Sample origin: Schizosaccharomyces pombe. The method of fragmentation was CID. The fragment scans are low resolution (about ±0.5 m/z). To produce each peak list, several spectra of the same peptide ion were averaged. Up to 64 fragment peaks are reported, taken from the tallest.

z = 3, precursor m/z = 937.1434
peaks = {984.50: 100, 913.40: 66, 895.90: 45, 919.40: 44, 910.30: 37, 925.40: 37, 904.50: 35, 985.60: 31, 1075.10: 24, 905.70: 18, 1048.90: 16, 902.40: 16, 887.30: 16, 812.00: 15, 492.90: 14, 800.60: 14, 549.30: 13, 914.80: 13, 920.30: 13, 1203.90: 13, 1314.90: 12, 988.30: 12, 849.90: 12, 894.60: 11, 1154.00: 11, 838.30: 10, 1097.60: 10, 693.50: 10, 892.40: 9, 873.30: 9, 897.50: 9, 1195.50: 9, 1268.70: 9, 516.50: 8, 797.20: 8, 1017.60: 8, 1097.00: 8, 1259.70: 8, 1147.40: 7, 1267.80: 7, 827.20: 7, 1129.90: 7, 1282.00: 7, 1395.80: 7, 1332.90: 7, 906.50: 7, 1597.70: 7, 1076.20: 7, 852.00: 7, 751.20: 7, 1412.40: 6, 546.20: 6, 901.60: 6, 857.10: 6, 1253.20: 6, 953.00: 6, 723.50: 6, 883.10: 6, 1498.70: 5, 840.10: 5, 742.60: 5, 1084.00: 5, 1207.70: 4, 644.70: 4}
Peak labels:
516.50: y4
800.60: y7 +GVQ
984.50: y9 +PS
492.90: y9++
1097.60: y10 +L
549.30: y10++
852.00: y15++
902.40: y16++ +T
857.10: b15++
913.40: b16++ +L
1203.90: b22++
904.50: b16-H2O++
887.30: y8 or b8-H2O
988.30: y18++ or b9-H2O
1195.50: b22-H2O++ or b22-NH3++
985.60: y9 13C
Likeliest peptide: TFSTFHLATTFQDTNLPSGVQLQQK 0.99
Modified residues: none | Theoretical neutral mass: 2808.4083 Da | Matched intensity: 40%